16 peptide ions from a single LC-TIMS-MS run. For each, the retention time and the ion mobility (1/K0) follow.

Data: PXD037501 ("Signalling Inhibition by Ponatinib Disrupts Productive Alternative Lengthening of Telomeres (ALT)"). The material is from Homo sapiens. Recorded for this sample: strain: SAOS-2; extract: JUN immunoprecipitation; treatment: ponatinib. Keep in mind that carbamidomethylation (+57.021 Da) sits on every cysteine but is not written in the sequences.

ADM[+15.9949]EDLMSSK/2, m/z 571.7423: 19.6 min, 1/K0 0.834
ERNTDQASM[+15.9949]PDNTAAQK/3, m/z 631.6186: 8.9 min, 1/K0 0.775
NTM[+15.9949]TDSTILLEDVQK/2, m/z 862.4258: 51.0 min, 1/K0 1.030
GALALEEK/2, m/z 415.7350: 20.4 min, 1/K0 0.743
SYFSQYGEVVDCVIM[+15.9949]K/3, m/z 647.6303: 76.0 min, 1/K0 0.853
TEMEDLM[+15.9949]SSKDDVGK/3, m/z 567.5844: 22.8 min, 1/K0 0.833
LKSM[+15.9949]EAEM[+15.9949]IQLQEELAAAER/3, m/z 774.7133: 52.7 min, 1/K0 0.861
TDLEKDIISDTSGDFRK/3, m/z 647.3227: 47.5 min, 1/K0 0.848
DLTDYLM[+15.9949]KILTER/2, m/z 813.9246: 83.7 min, 1/K0 1.055
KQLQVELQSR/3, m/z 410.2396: 18.9 min, 1/K0 0.703
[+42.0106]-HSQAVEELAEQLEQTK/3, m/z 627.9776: 70.7 min, 1/K0 0.865
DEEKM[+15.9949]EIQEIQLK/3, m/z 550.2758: 35.6 min, 1/K0 0.757
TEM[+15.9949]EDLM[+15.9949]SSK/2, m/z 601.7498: 11.6 min, 1/K0 0.844
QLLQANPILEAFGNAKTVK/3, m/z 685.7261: 76.0 min, 1/K0 0.915
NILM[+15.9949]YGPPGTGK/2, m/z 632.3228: 39.2 min, 1/K0 0.866
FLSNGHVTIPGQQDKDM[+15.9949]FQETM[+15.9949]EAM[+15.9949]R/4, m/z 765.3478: 41.0 min, 1/K0 0.821